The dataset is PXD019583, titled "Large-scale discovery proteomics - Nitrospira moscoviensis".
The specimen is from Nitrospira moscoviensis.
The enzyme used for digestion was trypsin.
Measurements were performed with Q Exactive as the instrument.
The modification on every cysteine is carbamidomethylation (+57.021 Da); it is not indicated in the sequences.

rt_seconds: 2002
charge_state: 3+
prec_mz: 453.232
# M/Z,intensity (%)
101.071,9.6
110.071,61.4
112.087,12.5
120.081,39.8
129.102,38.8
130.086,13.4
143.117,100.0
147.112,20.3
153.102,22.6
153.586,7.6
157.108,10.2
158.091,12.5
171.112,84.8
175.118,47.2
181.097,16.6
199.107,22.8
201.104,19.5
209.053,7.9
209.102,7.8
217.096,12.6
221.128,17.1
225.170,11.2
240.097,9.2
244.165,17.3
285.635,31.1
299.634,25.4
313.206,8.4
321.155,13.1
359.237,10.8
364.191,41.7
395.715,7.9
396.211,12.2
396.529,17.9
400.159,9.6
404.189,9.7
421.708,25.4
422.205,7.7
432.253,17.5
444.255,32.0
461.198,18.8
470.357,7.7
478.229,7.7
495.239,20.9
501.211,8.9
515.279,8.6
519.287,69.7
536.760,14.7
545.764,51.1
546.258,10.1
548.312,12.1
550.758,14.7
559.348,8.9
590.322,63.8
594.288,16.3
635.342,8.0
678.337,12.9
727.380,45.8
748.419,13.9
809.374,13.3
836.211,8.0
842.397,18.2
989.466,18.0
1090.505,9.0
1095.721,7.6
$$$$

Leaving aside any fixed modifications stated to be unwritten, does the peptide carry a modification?
No, nothing to report.

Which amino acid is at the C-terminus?
It is arginine (R).

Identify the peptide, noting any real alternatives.
VAPTFDHASSLGR
Est. probability: 99%

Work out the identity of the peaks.
- 110.071: immonium H
- 112.087: immonium R-NH3
- 120.081: immonium F
- 143.117: a2
- 153.102: b2-H2O
- 157.108: y1-H2O
- 158.091: y1-NH3
- 171.112: b2
- 175.118: y1
- 181.097: internal PT-H2O
- 199.107: internal PT
- 209.102: internal HA
- 364.191: y7++
- 396.529: y11+++
- 400.159: internal FDH
- 421.708: y8++
- 432.253: y4
- 461.198: internal PTFD
- 495.239: y9++
- 519.287: y5
- 536.760: y10-H2O++
- 545.764: y10++
- 590.322: y6
- 594.288: y11++
- 727.380: y7
- 842.397: y8
- 989.466: y9
- 1090.505: y10